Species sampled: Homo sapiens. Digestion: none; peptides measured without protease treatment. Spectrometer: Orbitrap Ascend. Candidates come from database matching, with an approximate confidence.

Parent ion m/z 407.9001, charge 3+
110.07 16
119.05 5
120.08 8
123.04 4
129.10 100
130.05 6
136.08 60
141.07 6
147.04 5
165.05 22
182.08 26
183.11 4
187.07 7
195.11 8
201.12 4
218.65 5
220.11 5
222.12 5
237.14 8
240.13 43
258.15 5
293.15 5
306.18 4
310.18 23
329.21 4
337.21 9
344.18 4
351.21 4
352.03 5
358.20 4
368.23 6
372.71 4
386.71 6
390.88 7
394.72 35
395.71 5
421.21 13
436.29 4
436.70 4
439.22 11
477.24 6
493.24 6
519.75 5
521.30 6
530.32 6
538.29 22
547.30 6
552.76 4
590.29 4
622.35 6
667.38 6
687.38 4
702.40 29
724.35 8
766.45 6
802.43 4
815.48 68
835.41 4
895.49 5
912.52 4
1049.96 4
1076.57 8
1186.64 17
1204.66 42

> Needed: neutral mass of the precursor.
1220.678 Da. Working: subtract the proton mass 1.00728 from the m/z, then multiply by 3.

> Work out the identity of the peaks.
b2^2+ (129.10), Y immonium (136.08), y1 (182.08), y2-17 (293.15), y2 (310.18), y3-18 (421.21), y3 (439.22), y4 (538.29), y9^2+ (547.30), b6-17 (667.38), y6 (724.35), b7-17 (766.45), b8-17 (895.49), b8 (912.52), y9-17 (1076.57)

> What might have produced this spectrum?
KKLQGEVEKY, probability 99%

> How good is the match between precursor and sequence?
Error in ppm: +1.6 (calculated m/z 407.8994).

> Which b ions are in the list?
b2 and b8.

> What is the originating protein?
Prefoldin subunit 6 (PFDN6, O15212), residues 7 to 16.

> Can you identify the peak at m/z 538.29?
The peak at m/z 538.29 is the ion y4, which here means the last 4 residues (VEKY), charge 1+.